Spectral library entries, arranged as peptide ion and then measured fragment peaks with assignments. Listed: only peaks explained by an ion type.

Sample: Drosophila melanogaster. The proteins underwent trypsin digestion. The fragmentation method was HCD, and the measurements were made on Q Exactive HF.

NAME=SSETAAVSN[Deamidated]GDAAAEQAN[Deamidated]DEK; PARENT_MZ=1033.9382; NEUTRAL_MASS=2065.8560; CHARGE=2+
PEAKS
102.056=9.9 "Imm-E"
129.103=9.1 "y1-H2O"
147.113=11.6 "y1"
157.061=11.9 "b2-H2O"
173.093=14.8 "int(TA)"
175.071=12.9 "b2"
217.083=7.7 "int(SE)"
244.130=18.9 "int(TAA)"
258.145=24.5 "y2-H2O"
276.155=30.1 "y2"
286.103=24.7 "b3-H2O"
300.120=15.4 "int(SET-H2O)"
304.115=10.2 "b3"
311.136=9.2 "int(AEQ-H2O)"
318.130=9.8 "int(SET)"
329.148=14.1 "int(AEQ)"
373.171=13.8 "y3-H2O"
387.150=26.7 "b4-H2O"
391.182=25.0 "y3"
405.162=17.6 "b4"
458.189=54.1 "b5-H2O"
476.199=24.6 "b5"
506.210=60.6 "y4"
529.226=63.4 "b6-H2O"
547.237=59.5 "b6"
577.247=47.5 "y5"
628.294=24.2 "b7-H2O"
646.310=15.9 "b7"
687.293=11.7 "y6-H2O"
688.281=20.8 "y6-NH3"
705.306=24.0 "y6"
816.332=12.3 "y7-H2O"
834.347=35.1 "y7"
905.385=39.4 "b10"
976.422=23.5 "y9"
1047.454=26.8 "y10"
1162.479=9.1 "b13"
1219.509=32.9 "y12"
1334.532=37.5 "y13"
1403.547=12.6 "y14-H2O"
1421.566=100.0 "y14"
1520.643=29.9 "y15"
1591.671=16.5 "y16"
Confidence in the match: 99%

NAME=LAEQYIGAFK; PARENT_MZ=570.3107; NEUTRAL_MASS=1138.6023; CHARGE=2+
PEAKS
101.071=25.6 "Imm-Q"
102.055=27.5 "Imm-E"
120.081=77.6 "Imm-F"
129.066=20.3 "int(GA)"
129.102=73.8 "y1-H2O"
130.086=28.8 "y1-NH3"
136.076=65.6 "Imm-Y"
147.113=45.7 "y1"
157.134=100.0 "a2"
171.112=7.2 "int(IG)"
173.092=15.6 "int(AE-CO)"
185.129=68.3 "b2"
201.087=20.1 "int(AE)"
230.113=47.6 "int(EQ-CO)"
240.098=22.3 "int(EQ-H2O)"
242.150=11.3 "int(IGA)"
258.108=20.9 "int(EQ)"
276.170=9.7 "y2-H2O"
292.129=7.8 "int(QY)"
294.181=37.4 "y2"
329.146=14.4 "int(AEQ)"
334.175=7.3 "int(YIG)"
365.218=13.1 "y3"
405.215=9.1 "y4-NH3"
422.240=83.4 "y4"
492.208=7.2 "int(AEQY)"
535.325=35.0 "y5"
698.388=38.2 "y6"
826.449=15.1 "y7"
955.490=24.2 "y8"
1026.528=21.3 "y9"
Confidence in the match: 99%